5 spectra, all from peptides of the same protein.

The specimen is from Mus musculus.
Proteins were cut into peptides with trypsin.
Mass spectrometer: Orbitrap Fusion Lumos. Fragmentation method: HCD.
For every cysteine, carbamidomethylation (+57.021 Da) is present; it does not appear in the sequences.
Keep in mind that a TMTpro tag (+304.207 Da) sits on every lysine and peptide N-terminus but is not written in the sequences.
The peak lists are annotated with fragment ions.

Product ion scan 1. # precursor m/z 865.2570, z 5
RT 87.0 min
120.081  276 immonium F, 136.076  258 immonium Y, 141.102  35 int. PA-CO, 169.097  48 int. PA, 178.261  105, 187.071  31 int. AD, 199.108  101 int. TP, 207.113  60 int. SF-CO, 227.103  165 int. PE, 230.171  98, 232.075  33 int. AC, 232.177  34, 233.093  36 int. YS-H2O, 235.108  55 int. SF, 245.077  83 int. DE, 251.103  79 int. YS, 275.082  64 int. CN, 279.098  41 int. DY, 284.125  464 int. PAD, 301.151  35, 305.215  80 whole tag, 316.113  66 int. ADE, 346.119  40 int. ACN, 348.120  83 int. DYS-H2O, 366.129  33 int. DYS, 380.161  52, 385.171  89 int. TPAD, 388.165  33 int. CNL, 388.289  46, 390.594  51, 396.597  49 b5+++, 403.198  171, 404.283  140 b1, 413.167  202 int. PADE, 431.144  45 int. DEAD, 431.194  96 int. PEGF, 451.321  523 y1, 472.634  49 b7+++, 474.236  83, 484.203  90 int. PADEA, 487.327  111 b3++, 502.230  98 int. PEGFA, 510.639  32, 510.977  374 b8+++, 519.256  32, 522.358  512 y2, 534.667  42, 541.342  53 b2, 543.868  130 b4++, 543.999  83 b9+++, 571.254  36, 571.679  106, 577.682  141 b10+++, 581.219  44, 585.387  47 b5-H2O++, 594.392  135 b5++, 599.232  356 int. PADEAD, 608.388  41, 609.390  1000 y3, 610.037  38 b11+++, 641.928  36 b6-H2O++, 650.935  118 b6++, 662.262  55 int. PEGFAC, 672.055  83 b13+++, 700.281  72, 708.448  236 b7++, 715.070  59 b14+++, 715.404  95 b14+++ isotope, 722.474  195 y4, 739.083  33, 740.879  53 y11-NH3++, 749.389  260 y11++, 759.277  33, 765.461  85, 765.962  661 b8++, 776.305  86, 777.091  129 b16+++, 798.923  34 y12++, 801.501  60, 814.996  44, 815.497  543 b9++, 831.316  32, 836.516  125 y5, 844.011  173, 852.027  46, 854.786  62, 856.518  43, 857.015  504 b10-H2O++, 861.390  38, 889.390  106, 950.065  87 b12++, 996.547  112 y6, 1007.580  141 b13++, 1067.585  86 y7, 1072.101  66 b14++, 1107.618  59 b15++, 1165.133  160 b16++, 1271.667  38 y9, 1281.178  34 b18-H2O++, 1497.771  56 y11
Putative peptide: VHKLTIDDVTPADEADYSFVPEGFACNLSAK
Confidence in the match: 99%

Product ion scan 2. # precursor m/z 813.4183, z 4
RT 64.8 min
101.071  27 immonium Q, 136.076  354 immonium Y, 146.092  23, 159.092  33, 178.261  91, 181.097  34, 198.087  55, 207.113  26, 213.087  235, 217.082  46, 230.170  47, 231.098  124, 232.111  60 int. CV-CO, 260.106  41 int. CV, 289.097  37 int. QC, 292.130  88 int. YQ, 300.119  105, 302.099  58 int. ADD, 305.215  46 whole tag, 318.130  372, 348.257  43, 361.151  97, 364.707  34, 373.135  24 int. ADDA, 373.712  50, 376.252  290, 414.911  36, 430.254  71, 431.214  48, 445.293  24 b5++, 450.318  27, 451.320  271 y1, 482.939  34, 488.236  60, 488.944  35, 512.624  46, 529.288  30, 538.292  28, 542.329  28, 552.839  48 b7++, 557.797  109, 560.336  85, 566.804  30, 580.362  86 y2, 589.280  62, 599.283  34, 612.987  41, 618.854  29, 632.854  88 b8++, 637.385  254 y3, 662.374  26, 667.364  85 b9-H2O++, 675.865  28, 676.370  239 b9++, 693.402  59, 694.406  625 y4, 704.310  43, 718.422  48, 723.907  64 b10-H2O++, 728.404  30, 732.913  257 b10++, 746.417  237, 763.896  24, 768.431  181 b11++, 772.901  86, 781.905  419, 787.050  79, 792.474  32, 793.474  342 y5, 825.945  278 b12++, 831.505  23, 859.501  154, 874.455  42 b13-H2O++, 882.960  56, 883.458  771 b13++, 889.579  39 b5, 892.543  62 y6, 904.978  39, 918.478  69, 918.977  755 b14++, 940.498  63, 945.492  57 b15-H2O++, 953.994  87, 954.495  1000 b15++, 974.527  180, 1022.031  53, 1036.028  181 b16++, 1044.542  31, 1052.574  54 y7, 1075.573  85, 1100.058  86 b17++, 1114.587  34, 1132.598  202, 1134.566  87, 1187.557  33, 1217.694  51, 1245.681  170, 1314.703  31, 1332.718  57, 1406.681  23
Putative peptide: RTLTISQCSLADDAAYQCVVGGEK
Confidence in the match: 90%

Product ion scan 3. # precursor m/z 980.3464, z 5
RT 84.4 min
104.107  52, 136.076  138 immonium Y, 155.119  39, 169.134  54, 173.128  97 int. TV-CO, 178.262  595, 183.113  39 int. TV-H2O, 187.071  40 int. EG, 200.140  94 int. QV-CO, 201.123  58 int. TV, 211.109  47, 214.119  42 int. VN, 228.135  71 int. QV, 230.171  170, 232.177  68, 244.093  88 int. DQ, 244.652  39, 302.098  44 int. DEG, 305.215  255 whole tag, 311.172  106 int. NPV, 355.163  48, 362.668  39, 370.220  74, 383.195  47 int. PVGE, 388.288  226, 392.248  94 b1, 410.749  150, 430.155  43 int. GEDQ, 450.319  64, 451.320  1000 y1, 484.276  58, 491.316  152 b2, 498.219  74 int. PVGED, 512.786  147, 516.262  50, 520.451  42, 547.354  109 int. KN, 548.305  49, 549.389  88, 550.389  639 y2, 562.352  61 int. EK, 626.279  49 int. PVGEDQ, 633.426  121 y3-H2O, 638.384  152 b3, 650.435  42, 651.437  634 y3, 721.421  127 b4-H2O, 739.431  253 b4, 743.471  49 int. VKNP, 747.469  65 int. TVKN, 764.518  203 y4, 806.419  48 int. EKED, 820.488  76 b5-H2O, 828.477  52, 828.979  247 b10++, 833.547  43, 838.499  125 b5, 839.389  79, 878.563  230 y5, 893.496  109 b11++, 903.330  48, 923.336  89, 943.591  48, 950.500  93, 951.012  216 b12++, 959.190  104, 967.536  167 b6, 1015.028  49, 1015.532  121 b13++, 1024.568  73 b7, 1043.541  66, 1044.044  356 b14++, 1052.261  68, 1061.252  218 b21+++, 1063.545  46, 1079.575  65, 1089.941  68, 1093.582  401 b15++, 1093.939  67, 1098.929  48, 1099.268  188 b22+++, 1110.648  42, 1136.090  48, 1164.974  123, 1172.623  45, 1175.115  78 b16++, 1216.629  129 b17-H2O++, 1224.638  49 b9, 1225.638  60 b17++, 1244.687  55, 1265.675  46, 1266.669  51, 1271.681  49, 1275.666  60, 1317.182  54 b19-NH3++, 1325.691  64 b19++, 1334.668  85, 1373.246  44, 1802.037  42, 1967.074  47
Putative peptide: SVFTVEGAEKEDEGVYTVTVKNPVGEDQVNLTVK
Confidence in the match: 99%

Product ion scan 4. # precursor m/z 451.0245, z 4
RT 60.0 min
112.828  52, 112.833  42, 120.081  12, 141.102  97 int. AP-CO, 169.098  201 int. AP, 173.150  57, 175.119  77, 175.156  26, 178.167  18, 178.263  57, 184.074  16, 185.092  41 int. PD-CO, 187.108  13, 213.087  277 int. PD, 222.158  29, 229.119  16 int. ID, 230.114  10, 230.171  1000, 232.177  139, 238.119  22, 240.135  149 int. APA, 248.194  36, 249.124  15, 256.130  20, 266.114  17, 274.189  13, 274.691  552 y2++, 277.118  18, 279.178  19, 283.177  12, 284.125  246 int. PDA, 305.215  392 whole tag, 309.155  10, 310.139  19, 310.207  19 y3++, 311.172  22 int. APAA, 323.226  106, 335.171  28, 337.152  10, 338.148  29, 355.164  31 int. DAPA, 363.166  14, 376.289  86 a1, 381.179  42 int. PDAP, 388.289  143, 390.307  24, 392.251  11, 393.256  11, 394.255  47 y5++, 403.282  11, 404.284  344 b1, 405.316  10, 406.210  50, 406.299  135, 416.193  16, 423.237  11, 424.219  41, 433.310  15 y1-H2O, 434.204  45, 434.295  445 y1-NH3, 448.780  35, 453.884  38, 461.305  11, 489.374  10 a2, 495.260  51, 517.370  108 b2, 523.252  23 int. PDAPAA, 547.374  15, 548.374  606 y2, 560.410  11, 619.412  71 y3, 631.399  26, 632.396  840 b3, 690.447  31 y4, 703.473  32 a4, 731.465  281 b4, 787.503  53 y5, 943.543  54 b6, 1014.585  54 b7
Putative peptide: VIDVPDAPAAPK
Confidence in the match: 99%

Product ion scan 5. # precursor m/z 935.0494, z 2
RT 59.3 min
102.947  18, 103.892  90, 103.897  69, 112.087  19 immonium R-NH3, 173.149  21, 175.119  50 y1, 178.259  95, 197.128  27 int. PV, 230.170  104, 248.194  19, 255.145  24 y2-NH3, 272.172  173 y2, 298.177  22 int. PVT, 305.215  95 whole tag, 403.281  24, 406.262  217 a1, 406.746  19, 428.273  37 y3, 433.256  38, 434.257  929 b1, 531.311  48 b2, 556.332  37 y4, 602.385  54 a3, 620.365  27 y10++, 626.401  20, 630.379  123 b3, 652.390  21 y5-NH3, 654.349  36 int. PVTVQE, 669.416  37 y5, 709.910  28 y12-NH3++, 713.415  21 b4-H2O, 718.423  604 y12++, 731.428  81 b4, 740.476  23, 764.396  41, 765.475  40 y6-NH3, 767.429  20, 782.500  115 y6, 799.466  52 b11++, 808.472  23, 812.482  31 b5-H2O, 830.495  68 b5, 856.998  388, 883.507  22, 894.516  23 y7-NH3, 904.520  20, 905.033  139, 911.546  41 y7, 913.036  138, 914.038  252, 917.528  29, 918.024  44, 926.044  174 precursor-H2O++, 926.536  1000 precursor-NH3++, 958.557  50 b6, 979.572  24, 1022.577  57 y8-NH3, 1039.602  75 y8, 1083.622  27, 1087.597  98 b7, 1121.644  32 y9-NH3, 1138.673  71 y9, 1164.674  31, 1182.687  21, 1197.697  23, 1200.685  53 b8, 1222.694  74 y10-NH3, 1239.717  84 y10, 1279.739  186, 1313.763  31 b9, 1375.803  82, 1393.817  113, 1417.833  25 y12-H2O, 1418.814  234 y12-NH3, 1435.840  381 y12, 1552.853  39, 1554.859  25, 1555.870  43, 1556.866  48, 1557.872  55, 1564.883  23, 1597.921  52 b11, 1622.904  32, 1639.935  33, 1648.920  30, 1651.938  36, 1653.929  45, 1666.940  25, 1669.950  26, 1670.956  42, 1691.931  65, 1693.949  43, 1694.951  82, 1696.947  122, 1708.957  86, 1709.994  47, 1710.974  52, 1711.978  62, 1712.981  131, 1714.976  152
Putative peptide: EPVTVQEILQRPR
Confidence in the match: 99%

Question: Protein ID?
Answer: Myosin-binding protein C, cardiac-type (Mybpc3, O70468).

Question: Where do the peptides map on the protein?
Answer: RTLTISQCSLADDAAYQCVVGGEK (415-438), VHKLTIDDVTPADEADYSFVPEGFACNLSAK (594-624), SVFTVEGAEKEDEGVYTVTVKNPVGEDQVNLTVK (730-763), VIDVPDAPAAPK (764-775), EPVTVQEILQRPR (956-968).

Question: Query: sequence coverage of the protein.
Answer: 9%, that is 114 of 1270 residues.